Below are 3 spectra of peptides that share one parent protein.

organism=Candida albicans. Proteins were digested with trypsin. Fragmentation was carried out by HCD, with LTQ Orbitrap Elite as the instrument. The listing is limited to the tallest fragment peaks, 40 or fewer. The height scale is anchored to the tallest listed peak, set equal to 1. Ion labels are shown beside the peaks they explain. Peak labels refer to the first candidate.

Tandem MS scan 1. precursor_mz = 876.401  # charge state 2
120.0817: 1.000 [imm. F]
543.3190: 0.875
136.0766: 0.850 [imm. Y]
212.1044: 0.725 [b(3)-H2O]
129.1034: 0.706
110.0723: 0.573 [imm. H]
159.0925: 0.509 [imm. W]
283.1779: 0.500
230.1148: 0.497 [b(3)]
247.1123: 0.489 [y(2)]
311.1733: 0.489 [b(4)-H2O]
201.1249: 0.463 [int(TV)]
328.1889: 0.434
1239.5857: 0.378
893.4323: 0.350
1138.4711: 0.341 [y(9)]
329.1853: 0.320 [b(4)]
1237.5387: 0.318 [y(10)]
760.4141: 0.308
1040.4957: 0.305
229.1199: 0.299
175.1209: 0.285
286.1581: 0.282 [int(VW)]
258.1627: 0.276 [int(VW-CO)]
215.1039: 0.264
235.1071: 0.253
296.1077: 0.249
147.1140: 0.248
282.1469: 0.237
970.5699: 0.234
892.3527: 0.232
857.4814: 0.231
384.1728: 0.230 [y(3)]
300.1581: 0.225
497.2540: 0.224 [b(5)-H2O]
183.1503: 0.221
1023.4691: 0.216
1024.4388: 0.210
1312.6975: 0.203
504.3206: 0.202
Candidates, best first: {"AGTVWVNTYNDFHPM": "almost certain, 99%"}

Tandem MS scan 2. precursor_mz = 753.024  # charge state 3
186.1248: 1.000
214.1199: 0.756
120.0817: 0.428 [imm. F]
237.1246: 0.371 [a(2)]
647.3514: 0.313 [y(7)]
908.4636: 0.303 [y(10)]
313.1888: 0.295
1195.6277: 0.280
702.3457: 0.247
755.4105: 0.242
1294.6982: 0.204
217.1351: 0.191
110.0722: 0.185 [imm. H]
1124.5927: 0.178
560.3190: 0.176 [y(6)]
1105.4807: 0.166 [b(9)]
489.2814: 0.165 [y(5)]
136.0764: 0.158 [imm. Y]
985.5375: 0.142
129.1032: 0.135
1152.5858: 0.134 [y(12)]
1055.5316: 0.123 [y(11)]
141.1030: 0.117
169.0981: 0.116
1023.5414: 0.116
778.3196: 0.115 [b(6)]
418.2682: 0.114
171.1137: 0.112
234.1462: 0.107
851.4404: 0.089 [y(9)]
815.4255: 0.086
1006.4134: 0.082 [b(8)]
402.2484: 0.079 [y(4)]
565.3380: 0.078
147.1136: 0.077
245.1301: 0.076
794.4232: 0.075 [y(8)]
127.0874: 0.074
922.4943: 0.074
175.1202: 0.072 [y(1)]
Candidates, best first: {"TYNDFHPMVPFGGFSASGIGR": "almost certain, 99%"}

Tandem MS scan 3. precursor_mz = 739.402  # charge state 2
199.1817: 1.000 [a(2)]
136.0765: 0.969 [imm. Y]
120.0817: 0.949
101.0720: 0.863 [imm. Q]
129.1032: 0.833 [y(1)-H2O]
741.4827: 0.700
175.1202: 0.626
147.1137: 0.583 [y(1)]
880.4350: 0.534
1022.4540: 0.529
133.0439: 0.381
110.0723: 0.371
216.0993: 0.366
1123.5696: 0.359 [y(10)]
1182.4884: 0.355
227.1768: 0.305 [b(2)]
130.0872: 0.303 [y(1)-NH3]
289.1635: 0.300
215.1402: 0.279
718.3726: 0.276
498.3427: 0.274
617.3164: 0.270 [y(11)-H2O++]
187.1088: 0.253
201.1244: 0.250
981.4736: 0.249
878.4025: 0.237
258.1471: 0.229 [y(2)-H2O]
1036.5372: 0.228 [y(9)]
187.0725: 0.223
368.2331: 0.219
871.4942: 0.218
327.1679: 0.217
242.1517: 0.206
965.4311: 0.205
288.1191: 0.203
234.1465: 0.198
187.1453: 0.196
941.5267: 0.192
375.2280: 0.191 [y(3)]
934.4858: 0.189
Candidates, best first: {"LIQSGVYDQVVEK": "almost certain, 99%"}

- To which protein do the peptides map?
  Aldehyde dehydrogenase (NAD(P)(+)) (ALD5, A0A1D8PGT5).

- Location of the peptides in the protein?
  LIQSGVYDQVVEK (309-321), AGTVWVNTYNDFHPM (448-462), TYNDFHPMVPFGGFSASGIGR (455-475).

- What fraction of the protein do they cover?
  41 out of 499 residues (8%).